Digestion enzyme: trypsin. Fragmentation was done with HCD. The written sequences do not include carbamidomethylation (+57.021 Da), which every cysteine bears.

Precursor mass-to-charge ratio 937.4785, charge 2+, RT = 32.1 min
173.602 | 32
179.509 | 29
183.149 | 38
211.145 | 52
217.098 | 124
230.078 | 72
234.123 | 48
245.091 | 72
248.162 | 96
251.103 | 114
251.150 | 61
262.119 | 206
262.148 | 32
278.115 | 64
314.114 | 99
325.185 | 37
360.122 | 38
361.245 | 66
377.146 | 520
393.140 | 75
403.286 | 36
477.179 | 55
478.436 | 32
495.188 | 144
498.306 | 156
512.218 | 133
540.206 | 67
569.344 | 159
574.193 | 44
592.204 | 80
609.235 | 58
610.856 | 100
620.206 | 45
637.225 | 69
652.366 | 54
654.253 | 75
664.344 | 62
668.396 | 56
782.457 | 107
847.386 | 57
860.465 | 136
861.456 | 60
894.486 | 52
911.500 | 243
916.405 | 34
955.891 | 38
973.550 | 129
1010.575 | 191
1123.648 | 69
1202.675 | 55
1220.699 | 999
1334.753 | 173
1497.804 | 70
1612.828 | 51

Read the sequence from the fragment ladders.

Precursor record: m/z 937.4785 | charge 2+ | neutral mass 1872.942 Da.

y ladder as read from the C-terminus, with water plus a proton (19.018) as the base:
y2 248.162: +229.144 = a gap that fits K + T (order open)
y3 361.245: +113.083 = L/I
y4 498.306: +137.061 = H
y5 569.344: +71.038 = A
y7 782.457: +213.113 = a gap that fits G + R, or N + V (order open)
y8 911.500: +129.043 = E
y9 1010.575: +99.075 = V
y10 1123.648: +113.073 = L/I
y11 1220.699: +97.051 = P
y12 1334.753: +114.054 = N
y13 1497.804: +163.051 = Y
y14 1612.828: +115.024 = D
Going from the last y ion to the whole peptide (MH+): 261.12 = a gap that fits F + N (order open)

Take a proton (1.007) as the start and read the b series from the N-terminus:
b2 262.119: +261.112 = a gap that fits F + N (order open)
b3 377.146: +115.027 = D
b4 540.206: +163.060 = Y
b5 654.253: +114.047 = N

Sequence with mass gaps: <gap 261.112>DYNPLVE<gap 213.113>AHL<gap 229.144>. Read L as L or I.

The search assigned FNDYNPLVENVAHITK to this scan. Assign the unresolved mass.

The gap of 261.112 is FN, calculated 261.111.
The gap of 213.113 is NV, calculated 213.111.
The gap of 229.144 is TK, calculated 229.143.
Total: 1872.937 Da calculated, 1872.942 Da from the precursor.

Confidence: 99%
Assigned peaks: 183.149 = int(PL-28) | 211.145 = int(PL) | 230.078 = int(ND) | 234.123 = a2 | 245.091 = b2-17 | 248.162 = y2 | 251.150 = int(HI) | 262.119 = b2 | 278.115 = int(YN) | 325.185 = int(NPL) | 360.122 = b3-17 | 361.245 = y3 | 377.146 = b3 | 393.140 = int(NDY) | 498.306 = y4 | 512.218 = a4 | 540.206 = b4 | 569.344 = y5 | 610.856 = y11^2 | 637.225 = b5-17 | 652.366 = int(PLVENV) | 654.253 = b5 | 782.457 = y7 | 911.500 = y8 | 1010.575 = y9 | 1123.648 = y10 | 1202.675 = y11-18 | 1220.699 = y11 | 1334.753 = y12 | 1497.804 = y13 | 1612.828 = y14